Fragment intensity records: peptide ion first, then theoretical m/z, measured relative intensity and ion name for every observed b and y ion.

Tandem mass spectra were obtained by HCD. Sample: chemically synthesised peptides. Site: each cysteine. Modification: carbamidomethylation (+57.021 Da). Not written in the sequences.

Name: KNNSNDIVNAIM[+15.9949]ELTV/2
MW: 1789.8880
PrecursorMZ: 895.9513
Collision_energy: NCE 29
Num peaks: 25
118.086 40 y1
219.134 649 y2
332.218 120 y3
357.188 70 b3
444.220 40 b4
461.261 40 y4
500.246 220 b9 2+
535.765 699 b10 2+
558.263 90 b5
592.307 260 b11 2+
608.296 210 y5
665.825 589 b12 2+
673.290 300 b6
730.346 779 b13 2+
786.374 599 b7
786.888 80 b14 2+
837.412 519 b15 2+
885.442 929 b8
906.460 50 y8
999.485 370 b9
1005.529 50 y9
1070.522 599 b10
1183.607 999 b11
1330.642 180 b12
1459.685 70 b13

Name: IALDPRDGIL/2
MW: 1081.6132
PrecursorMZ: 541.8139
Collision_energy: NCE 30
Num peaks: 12
132.102 90 y1
185.128 350 b2
298.213 30 b3
335.698 20 y6 2+
413.239 50 b4
449.753 20 y8 2+
670.388 999 y6
785.415 110 y7
838.442 50 b8
898.499 160 y8
951.526 50 b9
969.536 160 y9

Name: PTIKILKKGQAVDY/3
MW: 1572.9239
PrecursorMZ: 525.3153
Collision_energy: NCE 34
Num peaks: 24
182.081 999 y1
199.108 330 b2
277.189 20 b5 2+
297.108 699 y2
312.192 100 b3
333.731 20 b6 2+
397.779 10 b7 2+
440.287 180 b4
461.826 30 b8 2+
553.371 150 b5
554.366 100 b10 2+
589.885 290 b11 2+
631.877 40 y11 2+
639.419 240 b12 2+
666.455 100 b6
688.419 60 y12 2+
696.932 280 b13 2+
738.943 60 y13 2+
780.389 30 y7
794.550 20 b7
908.484 30 y8
922.645 10 b8
1021.568 30 y9
1134.652 20 y10

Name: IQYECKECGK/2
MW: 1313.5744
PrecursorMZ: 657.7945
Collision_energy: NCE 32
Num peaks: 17
147.113 30 y1
204.134 80 y2
242.150 529 b2
364.165 160 y3
391.170 30 y6 2+
405.213 50 b3
455.691 20 y7 2+
493.208 110 y4
534.256 20 b4
537.223 200 y8 2+
601.252 160 y9 2+
621.302 90 y5
781.333 270 y6
910.376 250 y7
951.424 30 b7
1073.439 999 y8
1201.498 50 y9

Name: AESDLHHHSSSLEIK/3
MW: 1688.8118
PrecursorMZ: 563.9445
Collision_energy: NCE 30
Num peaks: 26
147.113 200 y1
201.087 360 b2
260.197 290 y2
288.119 10 b3
389.239 30 y3
403.146 40 b4
450.743 70 y8 2+
507.723 40 b9 2+
519.272 100 y9 2+
551.239 30 b10 2+
587.802 150 y10 2+
589.356 20 y5
594.755 50 b11 2+
644.344 150 y11 2+
651.297 40 b12 2+
653.289 40 b6
676.388 50 y6
701.857 130 y12 2+
715.818 270 b13 2+
745.373 999 y13 2+
763.420 120 y7
772.360 40 b14 2+
790.348 50 b7
809.895 160 y14 2+
900.479 110 y8
1037.537 100 y9

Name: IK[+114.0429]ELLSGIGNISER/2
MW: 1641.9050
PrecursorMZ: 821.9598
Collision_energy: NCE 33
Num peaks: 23
175.119 100 y1
304.162 30 y2
356.229 130 b2
391.194 120 y3
428.250 30 b7 2+
485.272 310 b3
504.278 50 y4
598.356 180 b4
618.321 40 y5
675.342 300 y6
711.440 70 b5
765.418 70 y13 2+
788.426 90 y7
798.472 30 b6
845.448 450 y8
855.493 40 b7
932.480 999 y9
968.578 20 b8
1045.564 649 y10
1139.642 10 b10
1158.648 519 y11
1287.690 789 y12
1529.828 10 y13

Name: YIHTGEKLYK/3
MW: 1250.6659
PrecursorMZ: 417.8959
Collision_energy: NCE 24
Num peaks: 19
147.113 60 y1
276.181 10 y4 2+
277.155 80 b2
310.176 60 y2
369.213 20 y6 2+
414.214 50 b3
415.214 40 b7 2+
419.737 90 y7 2+
423.260 60 y3
471.756 20 b8 2+
488.267 999 y8 2+
544.809 250 y9 2+
551.355 30 y4
553.287 30 b9 2+
701.325 30 b6
737.419 50 y6
829.420 40 b7
838.467 100 y7
942.504 10 b8

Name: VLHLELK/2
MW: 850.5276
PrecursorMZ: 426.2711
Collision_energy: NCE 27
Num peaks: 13
147.113 160 y1
213.160 130 b2
260.197 320 y2
320.195 999 y5 2+
350.219 210 b3
376.737 470 y6 2+
389.239 100 y3
463.303 60 b4
502.324 300 y4
592.345 210 b5
639.382 849 y5
705.429 60 b6
752.466 190 y6

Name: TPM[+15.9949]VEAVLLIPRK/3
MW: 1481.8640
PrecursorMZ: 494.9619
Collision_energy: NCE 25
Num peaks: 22
199.108 89 b2
200.637 33 y3 2+
257.179 89 y4 2+
313.721 100 y5 2+
370.263 244 y6 2+
400.267 999 y3
419.797 22 y7 2+
445.212 33 b4
513.351 566 y4
519.837 78 y9 2+
569.371 144 y10 2+
574.254 44 b5
626.435 755 y5
642.889 300 y11 2+
645.291 344 b6
691.415 133 y12 2+
739.519 266 y6
744.360 555 b7
838.587 11 y7
857.444 389 b8
970.528 178 b9
1038.667 11 y9